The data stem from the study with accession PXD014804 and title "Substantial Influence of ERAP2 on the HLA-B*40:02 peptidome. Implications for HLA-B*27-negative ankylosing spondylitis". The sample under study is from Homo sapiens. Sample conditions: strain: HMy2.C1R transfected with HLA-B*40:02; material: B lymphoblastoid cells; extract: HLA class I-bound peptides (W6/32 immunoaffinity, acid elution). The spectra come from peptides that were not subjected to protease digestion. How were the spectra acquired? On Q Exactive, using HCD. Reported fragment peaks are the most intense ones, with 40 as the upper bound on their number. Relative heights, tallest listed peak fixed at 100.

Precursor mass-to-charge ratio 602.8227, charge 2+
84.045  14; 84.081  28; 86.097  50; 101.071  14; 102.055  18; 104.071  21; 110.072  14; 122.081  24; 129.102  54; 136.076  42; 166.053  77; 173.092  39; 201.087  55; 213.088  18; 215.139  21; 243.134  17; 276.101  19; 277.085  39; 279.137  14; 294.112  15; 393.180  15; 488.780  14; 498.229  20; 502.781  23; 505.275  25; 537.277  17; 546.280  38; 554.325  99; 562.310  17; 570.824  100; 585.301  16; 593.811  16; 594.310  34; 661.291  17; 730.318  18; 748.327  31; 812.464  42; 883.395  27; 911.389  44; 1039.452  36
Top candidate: AEVERVKNM(+15.99)L
Match confidence: 0.99
Other possibilities: none found
Modified residues: oxidation on M9; Formula: C50H89N15O17S; Monoisotopic mass: 1203.6282 Da; Error: +2.2 ppm; Bond coverage: 5 of 9; Protein match: Unconventional myosin-Id (MYO1D, O94832); Position in protein: 129-138; Taxon: Homo sapiens; Observed mass: 1203.631 Da; Order not shown by the fragments: A1-E2, V3-R5, V6-K7
Fragment matches: 84.045 -> Imm-E-H2O; 84.081 -> Imm-K-NH3; 86.097 -> Imm-L/I; 102.055 -> Imm-E; 173.092 -> a(2); 201.087 -> b(2); 215.139 -> y(2)-CH4SO; 279.137 -> y(2); 393.180 -> y(3); 502.781 -> y(8)(2+); 537.277 -> b(9)(2+); 570.824 -> precursor-CH4SO(2+); 585.301 -> b(5); 593.811 -> precursor-H2O(2+); 594.310 -> precursor-NH3(2+); 812.464 -> b(7)